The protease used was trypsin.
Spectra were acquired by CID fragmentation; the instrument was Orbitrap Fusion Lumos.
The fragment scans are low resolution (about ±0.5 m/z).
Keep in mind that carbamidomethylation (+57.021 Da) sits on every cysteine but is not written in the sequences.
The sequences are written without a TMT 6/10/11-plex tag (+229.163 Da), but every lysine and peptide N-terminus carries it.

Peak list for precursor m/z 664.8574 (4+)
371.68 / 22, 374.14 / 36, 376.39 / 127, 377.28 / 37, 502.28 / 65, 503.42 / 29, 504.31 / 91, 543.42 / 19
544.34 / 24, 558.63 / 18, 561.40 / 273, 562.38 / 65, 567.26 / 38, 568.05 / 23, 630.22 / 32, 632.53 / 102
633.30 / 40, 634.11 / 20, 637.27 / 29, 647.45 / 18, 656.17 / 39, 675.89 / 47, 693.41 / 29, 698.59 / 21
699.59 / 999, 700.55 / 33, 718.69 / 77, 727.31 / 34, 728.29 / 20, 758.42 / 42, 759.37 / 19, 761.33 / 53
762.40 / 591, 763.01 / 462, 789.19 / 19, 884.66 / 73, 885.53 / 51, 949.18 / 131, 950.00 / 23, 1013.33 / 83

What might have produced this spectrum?
NILGEARPEDAGAPFEQAGQK 99%

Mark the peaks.
376.39,y1
377.28,y1 13C
504.31,y2
561.40,y3
562.38,y3 13C
632.53,y4
698.59,b11^2
762.40,b13^2
884.66,b15^2
949.18,b16^2
1013.33,b17^2

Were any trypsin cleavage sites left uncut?
None.

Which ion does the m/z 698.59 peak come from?
m/z 698.59 is labelled b11^2, which refers to the first 11 residues (NILGEARPEDA), charge 2+.

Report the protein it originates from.
Epidermal growth factor receptor kinase substrate 8-like protein 2 (EPS8L2, Q9H6S3), residues 544 to 564.